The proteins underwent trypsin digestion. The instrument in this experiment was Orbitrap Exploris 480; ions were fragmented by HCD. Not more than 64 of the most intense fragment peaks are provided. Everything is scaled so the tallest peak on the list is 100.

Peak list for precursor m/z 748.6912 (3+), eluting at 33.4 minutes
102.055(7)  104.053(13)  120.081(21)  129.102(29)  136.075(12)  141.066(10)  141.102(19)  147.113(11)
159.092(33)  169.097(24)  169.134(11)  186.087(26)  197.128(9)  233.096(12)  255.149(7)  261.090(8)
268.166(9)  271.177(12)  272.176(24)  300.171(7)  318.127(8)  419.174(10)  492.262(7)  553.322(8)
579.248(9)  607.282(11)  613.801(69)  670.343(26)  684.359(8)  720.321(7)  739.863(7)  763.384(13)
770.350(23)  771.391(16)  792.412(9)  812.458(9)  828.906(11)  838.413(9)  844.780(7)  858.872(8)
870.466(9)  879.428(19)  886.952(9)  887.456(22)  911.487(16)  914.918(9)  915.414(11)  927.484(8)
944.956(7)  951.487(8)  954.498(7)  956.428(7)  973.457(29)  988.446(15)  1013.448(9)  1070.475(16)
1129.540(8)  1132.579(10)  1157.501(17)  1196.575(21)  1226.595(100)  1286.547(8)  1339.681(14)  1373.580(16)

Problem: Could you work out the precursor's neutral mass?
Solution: 2243.052 Da [(m/z − 1.00728) × 3].

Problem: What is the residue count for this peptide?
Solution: Length: 20 residues.

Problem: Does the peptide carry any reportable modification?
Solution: None to report.

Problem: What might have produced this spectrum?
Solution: GGALGMTMWLPSDDKMHQLR
Assignment confidence: probable

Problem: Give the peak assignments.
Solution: 104.053 is Imm-M, 159.092 is Imm-W, 186.087 is b3, 233.096 is internal MT, 271.177 is y2-17, 272.176 is internal WL-28, 300.171 is internal WL, 318.127 is internal MW, 419.174 is internal TMW, 553.322 is y4, 613.801 is y10^2+, 670.343 is y11^2+, 684.359 is y5, 763.384 is y12^2+, 812.458 is y6, 828.906 is y13^2+, 879.428 is y14^2+, 914.918 is b17^2+, 915.414 is b17^2+ isotope, 927.484 is y7, 944.956 is y15^2+, 973.457 is y16^2+, 1129.540 is y9, 1226.595 is y10, 1339.681 is y11